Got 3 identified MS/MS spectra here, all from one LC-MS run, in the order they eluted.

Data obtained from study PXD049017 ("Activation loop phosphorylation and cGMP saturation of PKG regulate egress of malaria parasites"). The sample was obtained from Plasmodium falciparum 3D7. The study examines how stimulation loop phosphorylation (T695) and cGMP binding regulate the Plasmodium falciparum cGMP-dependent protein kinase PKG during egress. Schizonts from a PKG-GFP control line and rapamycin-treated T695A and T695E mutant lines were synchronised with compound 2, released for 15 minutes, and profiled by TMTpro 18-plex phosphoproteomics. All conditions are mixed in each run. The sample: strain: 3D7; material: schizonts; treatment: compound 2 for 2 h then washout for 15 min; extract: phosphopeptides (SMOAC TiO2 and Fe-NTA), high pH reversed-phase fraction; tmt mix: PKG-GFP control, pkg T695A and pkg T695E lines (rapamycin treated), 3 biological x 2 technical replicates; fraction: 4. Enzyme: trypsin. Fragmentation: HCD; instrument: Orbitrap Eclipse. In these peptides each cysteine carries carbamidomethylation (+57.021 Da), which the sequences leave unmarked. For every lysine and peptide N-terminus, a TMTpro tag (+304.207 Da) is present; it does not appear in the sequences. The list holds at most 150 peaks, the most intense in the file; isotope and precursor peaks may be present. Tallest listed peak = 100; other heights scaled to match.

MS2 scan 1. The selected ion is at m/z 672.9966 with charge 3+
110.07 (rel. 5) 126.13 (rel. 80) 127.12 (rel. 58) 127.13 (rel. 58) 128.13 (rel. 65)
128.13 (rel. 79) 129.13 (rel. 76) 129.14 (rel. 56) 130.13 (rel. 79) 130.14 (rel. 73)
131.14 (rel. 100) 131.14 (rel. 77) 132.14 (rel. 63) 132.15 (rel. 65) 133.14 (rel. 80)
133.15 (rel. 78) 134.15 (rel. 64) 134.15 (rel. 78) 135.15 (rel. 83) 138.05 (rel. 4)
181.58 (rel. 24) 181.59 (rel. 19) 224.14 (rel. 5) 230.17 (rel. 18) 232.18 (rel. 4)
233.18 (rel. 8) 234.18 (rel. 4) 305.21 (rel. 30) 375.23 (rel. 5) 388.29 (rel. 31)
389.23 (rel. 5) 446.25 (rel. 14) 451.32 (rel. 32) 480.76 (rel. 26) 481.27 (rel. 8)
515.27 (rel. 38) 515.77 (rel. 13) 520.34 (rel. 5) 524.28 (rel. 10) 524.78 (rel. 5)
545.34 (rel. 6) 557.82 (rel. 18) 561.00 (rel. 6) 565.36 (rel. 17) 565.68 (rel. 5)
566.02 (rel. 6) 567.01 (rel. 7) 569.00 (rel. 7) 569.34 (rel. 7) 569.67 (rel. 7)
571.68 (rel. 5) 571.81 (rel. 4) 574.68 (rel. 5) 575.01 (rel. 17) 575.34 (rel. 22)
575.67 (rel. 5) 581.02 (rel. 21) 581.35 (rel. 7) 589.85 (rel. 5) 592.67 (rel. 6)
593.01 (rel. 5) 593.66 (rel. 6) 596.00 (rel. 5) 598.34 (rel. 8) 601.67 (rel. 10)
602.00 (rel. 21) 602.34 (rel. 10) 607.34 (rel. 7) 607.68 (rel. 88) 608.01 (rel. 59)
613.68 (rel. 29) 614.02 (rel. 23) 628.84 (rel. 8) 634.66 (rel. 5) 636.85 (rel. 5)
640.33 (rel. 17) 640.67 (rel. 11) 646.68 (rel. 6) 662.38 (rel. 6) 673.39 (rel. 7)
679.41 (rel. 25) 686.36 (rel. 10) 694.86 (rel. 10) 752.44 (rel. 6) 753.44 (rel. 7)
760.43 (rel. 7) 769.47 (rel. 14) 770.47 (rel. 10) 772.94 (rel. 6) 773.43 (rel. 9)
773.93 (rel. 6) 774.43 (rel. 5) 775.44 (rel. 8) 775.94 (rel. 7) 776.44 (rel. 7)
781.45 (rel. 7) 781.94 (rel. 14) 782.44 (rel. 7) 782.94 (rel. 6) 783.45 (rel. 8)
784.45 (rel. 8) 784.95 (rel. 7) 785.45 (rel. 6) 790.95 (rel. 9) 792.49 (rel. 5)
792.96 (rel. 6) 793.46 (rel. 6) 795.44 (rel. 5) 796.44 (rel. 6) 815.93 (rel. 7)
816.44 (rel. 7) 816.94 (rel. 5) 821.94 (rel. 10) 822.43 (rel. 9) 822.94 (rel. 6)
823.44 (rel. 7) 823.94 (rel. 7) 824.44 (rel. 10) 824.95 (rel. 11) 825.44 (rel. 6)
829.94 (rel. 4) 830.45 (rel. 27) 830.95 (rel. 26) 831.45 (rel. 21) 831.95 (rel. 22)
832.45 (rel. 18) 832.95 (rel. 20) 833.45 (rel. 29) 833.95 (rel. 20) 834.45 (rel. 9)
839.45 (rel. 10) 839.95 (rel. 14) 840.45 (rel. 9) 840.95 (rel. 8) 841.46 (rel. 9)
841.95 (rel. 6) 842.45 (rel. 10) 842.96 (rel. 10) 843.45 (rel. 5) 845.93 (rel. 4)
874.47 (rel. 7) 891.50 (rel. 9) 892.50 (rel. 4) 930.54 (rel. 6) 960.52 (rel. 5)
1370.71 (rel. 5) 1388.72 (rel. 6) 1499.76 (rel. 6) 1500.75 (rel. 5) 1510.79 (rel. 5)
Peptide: RTSQNS[Phospho]S[Phospho]INNK
Match probability: 0.99
Calculated monoisotopic mass: 2015.9688 Da; Precursor mass error: -0.4 ppm; Explained intensity: 55%; Protein: peptidylprolyl isomerase (PF3D7_0812500, Q8IAW1); Protein's organism: Plasmodium falciparum; Order not fixed by the main ion series: R1-Q4
Labelled peaks: tag reporter = 131.14 | tag reporter = 135.15 | tag reporter = 133.14 | tag reporter = 126.13 | tag reporter = 128.13 | tag reporter = 130.13 | tag reporter = 133.15 | tag reporter = 134.15 | tag reporter = 131.14 | tag reporter = 129.13 | tag reporter = 130.14 | tag reporter = 132.15 | tag reporter = 128.13 | tag reporter = 134.15 | tag reporter = 132.14 | tag reporter = 127.12 | tag reporter = 127.13 | tag reporter = 129.14 | y1 = 451.32 | tag ion = 305.21 | b6-H3PO4^2 = 480.76 | y3 = 679.41 | y2 = 565.36 | prec-H3PO4^3 = 640.33 | b5^2 = 446.25 | prec-H3PO4^3 isotope = 640.67 | b5 = 891.50 | b6-H3PO4^2 isotope = 481.27 | b4-NH3 = 760.43 | b5-NH3 = 874.47 | b2-NH3 = 545.34 | y3-NH3 = 662.38 | b4^2 = 389.23 | b6-H3PO4 = 960.52 | y4 = 792.49 | b5 isotope = 892.50

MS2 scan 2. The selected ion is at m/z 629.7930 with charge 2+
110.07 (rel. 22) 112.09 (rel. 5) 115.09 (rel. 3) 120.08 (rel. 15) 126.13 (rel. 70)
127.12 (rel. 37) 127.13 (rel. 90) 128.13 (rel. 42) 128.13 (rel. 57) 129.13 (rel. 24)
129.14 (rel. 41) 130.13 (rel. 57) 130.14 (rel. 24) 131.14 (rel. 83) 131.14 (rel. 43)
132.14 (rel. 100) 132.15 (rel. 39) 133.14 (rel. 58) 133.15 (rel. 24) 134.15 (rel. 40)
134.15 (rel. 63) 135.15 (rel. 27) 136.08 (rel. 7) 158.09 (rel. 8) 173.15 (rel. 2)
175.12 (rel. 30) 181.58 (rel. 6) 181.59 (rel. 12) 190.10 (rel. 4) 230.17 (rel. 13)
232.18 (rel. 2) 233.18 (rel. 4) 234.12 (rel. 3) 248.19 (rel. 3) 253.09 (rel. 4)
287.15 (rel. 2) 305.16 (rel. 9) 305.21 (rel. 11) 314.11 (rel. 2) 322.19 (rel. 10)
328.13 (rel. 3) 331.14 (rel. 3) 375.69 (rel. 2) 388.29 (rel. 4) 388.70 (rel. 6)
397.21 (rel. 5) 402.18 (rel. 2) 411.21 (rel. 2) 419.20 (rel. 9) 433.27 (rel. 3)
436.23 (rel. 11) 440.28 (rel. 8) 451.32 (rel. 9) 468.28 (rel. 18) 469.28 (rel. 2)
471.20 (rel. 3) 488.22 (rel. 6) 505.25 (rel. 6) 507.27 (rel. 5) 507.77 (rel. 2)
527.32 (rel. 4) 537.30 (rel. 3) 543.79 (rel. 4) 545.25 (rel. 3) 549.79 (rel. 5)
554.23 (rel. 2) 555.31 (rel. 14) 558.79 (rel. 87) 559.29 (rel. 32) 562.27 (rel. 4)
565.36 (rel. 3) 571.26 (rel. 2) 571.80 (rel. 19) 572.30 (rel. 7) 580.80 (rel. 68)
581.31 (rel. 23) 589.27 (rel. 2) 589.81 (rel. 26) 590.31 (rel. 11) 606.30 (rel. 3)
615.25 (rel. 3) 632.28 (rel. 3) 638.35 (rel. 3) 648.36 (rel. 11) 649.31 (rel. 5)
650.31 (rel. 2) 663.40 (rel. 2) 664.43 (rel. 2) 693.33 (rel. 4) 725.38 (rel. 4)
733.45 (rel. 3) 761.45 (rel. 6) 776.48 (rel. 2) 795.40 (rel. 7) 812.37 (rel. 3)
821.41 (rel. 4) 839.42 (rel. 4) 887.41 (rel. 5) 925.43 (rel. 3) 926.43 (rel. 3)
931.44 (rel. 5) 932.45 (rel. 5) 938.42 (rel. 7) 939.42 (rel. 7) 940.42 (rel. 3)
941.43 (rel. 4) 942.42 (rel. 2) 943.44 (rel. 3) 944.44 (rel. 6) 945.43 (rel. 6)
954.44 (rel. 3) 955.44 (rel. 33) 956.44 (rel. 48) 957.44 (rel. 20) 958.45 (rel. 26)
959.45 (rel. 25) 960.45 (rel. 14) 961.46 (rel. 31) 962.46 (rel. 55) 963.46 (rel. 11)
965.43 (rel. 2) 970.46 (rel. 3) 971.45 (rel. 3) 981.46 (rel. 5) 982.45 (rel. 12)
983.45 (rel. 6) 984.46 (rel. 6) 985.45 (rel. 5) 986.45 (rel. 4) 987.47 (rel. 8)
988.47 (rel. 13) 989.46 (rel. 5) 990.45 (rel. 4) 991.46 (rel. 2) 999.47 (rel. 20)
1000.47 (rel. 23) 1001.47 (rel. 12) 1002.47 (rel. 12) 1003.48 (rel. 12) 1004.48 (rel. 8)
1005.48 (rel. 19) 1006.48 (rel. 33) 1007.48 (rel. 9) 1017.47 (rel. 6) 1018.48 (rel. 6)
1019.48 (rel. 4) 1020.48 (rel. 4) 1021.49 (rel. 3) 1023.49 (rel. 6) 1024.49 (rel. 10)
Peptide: YSTS[Phospho]NFR
Match probability: 0.95
Calculated monoisotopic mass: 1257.5716 Da; Precursor mass error: -0.1 ppm; Explained intensity: 55%; Protein: t-SNARE coiled-coil homology domain-containing protein (PF3D7_1427300, Q8ILJ1); Protein's organism: Plasmodium falciparum; Order not fixed by the main ion series: T3-S4
Labelled peaks: tag reporter = 132.14 | tag reporter = 127.13 | tag reporter = 131.14 | tag reporter = 126.13 | prec-H3PO4^2 = 580.80 | tag reporter = 134.15 | tag reporter = 133.14 | tag reporter = 130.13 | tag reporter = 128.13 | tag reporter = 131.14 | tag reporter = 128.13 | tag reporter = 129.14 | tag reporter = 134.15 | tag reporter = 132.15 | tag reporter = 127.12 | y1 = 175.12 | tag reporter = 135.15 | tag reporter = 129.13 | tag reporter = 133.15 | tag reporter = 130.14 | prec-H3PO4^2 isotope = 581.31 | b1 = 468.28 | immonium F = 120.08 | b2 = 555.31 | tag ion = 305.21 | y3 = 436.23 | y2 = 322.19 | y2-NH3 = 305.16 | y3-NH3 = 419.20 | y1-NH3 = 158.09 | a1 = 440.28 | immonium Y = 136.08 | y4-H3PO4 = 505.25 | immonium R-NH3 = 112.09 | y6-H3PO4 = 693.33 | a2 = 527.32 | b4-H3PO4 = 725.38 | b5-H3PO4 = 839.42 | b2-H2O = 537.30 | y5-H3PO4 = 606.30 | b3-H2O = 638.35 | b1 isotope = 469.28

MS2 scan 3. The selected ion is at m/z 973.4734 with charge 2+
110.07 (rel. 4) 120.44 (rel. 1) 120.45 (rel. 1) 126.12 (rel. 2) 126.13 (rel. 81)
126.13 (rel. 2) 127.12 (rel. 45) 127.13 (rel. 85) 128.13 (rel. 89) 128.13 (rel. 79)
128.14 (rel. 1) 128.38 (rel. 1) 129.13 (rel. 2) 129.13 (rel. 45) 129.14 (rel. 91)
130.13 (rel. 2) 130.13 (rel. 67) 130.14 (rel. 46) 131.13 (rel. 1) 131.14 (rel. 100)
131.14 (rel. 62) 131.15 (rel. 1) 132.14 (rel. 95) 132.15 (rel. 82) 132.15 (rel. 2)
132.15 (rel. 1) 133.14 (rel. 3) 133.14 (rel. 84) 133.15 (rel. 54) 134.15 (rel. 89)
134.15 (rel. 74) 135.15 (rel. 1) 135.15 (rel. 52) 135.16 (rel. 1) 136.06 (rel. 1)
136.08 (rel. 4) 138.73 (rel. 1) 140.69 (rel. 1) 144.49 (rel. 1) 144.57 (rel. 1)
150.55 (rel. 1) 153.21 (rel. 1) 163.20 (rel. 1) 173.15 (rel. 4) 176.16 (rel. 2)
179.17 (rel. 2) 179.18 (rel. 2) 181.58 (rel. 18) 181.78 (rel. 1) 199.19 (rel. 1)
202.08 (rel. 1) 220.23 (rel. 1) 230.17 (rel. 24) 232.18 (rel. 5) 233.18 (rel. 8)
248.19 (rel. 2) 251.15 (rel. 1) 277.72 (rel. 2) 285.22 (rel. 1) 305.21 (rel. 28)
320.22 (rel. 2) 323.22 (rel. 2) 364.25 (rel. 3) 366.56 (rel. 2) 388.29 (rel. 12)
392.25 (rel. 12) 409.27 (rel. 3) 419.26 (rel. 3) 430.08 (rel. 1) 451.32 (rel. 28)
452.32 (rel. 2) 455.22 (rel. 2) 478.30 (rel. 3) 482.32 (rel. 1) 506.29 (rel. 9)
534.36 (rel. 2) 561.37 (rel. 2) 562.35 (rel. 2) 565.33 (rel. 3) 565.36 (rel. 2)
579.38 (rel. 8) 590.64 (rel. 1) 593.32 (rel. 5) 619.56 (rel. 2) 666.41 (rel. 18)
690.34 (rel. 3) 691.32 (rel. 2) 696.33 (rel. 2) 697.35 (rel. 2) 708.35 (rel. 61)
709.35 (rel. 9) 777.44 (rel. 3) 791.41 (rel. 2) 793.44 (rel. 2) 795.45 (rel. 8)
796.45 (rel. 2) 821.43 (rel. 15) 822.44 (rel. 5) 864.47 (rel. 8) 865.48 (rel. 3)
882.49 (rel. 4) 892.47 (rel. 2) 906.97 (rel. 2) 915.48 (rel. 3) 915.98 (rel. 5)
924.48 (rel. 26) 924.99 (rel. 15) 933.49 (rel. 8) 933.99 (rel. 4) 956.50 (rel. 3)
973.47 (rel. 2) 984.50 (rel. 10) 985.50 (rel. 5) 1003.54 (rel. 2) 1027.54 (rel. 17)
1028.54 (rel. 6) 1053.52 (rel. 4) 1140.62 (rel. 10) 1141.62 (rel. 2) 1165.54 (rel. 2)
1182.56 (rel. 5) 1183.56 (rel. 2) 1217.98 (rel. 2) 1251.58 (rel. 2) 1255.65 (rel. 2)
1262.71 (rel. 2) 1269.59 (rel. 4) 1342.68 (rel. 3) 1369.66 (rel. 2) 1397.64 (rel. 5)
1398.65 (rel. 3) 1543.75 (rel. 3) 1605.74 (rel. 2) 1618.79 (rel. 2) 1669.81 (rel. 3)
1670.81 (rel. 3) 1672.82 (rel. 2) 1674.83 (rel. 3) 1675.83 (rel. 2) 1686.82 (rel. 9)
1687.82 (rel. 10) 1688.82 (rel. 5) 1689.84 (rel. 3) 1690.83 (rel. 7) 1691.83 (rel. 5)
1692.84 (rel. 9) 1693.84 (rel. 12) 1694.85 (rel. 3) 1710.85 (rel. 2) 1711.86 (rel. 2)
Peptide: SNSDIYS[Phospho]ESQK
Match probability: 0.99
Calculated monoisotopic mass: 1944.9327 Da; Precursor mass error: -0.2 ppm; Explained intensity: 87%; Protein: Glideosome-associated protein 45 (GAP45, Q8I5I8); Protein's organism: Plasmodium falciparum; Order not fixed by the main ion series: none
Labelled peaks: tag reporter = 131.14 | tag reporter = 132.14 | tag reporter = 129.14 | tag reporter = 134.15 | tag reporter = 128.13 | tag reporter = 127.13 | tag reporter = 133.14 | tag reporter = 132.15 | tag reporter = 126.13 | tag reporter = 128.13 | tag reporter = 134.15 | tag reporter = 130.13 | tag reporter = 131.14 | b4 = 708.35 | tag reporter = 133.15 | tag reporter = 135.15 | tag reporter = 130.14 | tag reporter = 127.12 | tag reporter = 129.13 | tag ion = 305.21 | y1 = 451.32 | prec-H3PO4^2 = 924.48 | y3 = 666.41 | y6-H3PO4 = 1027.54 | b5 = 821.43 | prec-H3PO4^2 isotope = 924.99 | b1 = 392.25 | y7-H3PO4 = 1140.62 | b6 = 984.50 | b4 isotope = 709.35 | b2 = 506.29 | y4 = 795.45 | y2 = 579.38 | y5-H3PO4 = 864.47 | y6-H3PO4 isotope = 1028.54 | b3 = 593.32 | b8-H3PO4 = 1182.56 | b5 isotope = 822.44 | b6 isotope = 985.50 | b10-H3PO4 = 1397.64 | b7-H3PO4 = 1053.52 | b9-H3PO4 = 1269.59 | immonium Y = 136.08 | y4-H2O = 777.44 | y5-H3PO4 isotope = 865.48 | a1 = 364.25 | a6 = 956.50 | y9-H3PO4 = 1342.68 | a3 = 565.33 | b4-H2O = 690.34 | tag reporter = 133.14 | a2 = 478.30 | b10-H3PO4 isotope = 1398.65 | tag reporter = 129.13 | a5 = 793.44 | y2-H2O = 561.37 | b8-H3PO4 isotope = 1183.56 | y1 isotope = 452.32 | y2-NH3 = 562.35 | y7-H3PO4 isotope = 1141.62 | tag reporter = 130.13 | y8-H3PO4 = 1255.65 | tag reporter = 126.12 | y4 isotope = 796.45 | prec^2 = 973.47 | tag reporter = 132.15 | b4-NH3 = 691.32 | tag reporter = 126.13 | tag reporter = 131.15 | tag reporter = 132.15 | tag reporter = 131.13 | int NS = 202.08 | tag reporter = 135.15 | tag reporter = 128.14 | tag reporter = 135.16